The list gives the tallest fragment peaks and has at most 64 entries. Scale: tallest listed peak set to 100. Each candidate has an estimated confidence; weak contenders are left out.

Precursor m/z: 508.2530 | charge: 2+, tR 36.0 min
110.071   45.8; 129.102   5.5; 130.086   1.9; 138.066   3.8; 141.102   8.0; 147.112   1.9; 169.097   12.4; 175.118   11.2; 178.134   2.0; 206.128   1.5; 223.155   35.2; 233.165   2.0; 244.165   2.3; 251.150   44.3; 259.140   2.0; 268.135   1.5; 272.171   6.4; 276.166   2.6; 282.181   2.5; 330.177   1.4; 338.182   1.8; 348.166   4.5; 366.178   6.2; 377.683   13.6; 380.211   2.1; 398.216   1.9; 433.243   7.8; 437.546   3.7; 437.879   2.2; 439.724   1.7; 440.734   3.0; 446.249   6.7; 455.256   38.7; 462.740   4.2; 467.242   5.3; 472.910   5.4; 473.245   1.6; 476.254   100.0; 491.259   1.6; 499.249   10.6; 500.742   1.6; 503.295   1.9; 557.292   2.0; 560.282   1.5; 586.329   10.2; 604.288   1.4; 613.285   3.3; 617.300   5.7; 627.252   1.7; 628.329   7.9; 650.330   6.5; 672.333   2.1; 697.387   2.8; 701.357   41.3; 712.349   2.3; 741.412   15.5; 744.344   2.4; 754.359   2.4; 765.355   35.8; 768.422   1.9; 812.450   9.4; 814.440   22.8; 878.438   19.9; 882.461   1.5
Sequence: HLDM[+15.9949]NLTR (99%)
Monoisotopic mass: 1014.4917 Da; Intensity explained: 65%; Bond coverage: 7 of 7; Observed mass: 1014.491 Da; Residues the ladder does not order: none
Fragment annotation: 175.118 is y1 | 276.166 is y2 | 503.295 is y4 | 650.330 is y5 | 765.355 is y6 | 878.438 is y7 | 439.724 is y7++ | 251.150 is b2 | 366.178 is b3 | 627.252 is b5 | 259.140 is y2-NH3 | 586.329 is y5-CH4SO | 701.357 is y6-CH4SO | 814.440 is y7-CH4SO | 348.166 is b3-H2O | 223.155 is a2 | 338.182 is a3 | 476.254 is prec-CH4SO++ | 499.249 is prec-H2O++ | 110.071 is Imm-H

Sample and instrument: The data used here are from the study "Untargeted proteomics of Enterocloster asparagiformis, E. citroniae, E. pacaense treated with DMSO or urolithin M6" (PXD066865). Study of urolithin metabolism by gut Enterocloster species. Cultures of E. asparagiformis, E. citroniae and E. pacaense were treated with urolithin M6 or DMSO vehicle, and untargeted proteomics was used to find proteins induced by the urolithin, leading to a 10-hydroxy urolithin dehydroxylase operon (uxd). Experimental condition: material: cell lysate; treatment: vehicle (DMSO); time: 4 h. Protease used: trypsin. Data were collected on Orbitrap Fusion.